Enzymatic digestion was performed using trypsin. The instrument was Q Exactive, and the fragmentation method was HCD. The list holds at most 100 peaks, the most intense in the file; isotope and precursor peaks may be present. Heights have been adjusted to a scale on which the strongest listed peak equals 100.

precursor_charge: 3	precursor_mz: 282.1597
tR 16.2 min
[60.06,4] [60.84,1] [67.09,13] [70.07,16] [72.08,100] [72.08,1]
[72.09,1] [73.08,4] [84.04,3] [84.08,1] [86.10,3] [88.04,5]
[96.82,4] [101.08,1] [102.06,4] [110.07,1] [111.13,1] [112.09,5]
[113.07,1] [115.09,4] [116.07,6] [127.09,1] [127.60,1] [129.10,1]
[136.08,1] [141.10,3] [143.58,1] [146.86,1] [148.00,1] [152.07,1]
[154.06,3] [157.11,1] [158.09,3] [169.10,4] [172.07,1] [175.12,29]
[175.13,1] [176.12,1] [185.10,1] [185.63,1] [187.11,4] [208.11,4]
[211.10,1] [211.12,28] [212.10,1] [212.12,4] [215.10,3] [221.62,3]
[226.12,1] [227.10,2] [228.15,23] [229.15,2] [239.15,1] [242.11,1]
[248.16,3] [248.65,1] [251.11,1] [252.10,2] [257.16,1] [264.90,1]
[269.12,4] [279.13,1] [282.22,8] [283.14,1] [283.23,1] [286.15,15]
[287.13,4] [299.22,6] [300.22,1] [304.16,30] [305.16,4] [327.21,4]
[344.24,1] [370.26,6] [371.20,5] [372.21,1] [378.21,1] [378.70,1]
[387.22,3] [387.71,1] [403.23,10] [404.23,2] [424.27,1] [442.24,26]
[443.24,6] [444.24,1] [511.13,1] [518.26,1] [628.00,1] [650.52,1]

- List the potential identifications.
  ARVDVER - secure

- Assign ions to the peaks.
  72.08 [imm V]; 73.08 [imm V isotope]; 84.04 [imm E-H2O]; 88.04 [imm D]; 102.06 [imm E]; 112.09 [imm R-NH3]; 143.58 [y2-H2O^2]; 157.11 [y1-H2O]; 158.09 [y1-NH3]; 175.12 [y1]; 176.12 [y1 isotope]; 187.11 [int. VD-CO]; 211.12 [b2-NH3]; 212.12 [b2-NH3 isotope]; 215.10 [int. VD]; 221.62 [b4^2]; 228.15 [b2]; 229.15 [b2 isotope]; 286.15 [y2-H2O]; 287.13 [y2-NH3]; 299.22 [a3]; 300.22 [a3 isotope]; 304.16 [y2]; 305.16 [y2 isotope]; 327.21 [b3]; 371.20 [int. RVD]; 372.21 [int. RVD isotope]; 378.21 [y6-H2O^2]; 378.70 [y6-NH3^2]; 387.22 [y6^2]; 387.71 [y6^2 isotope]; 403.23 [y3]; 404.23 [y3 isotope]; 442.24 [b4]; 443.24 [b4 isotope]; 444.24 [b4 2nd isotope]; 518.26 [y4]

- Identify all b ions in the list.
  b2, b3 and b4.

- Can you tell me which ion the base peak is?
  Assignment for m/z 72.08: imm V, i.e. the immonium ion of valine.

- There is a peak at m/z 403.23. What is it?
  m/z 403.23 is due to y3, that is, the last 3 residues (VER), charge 1+.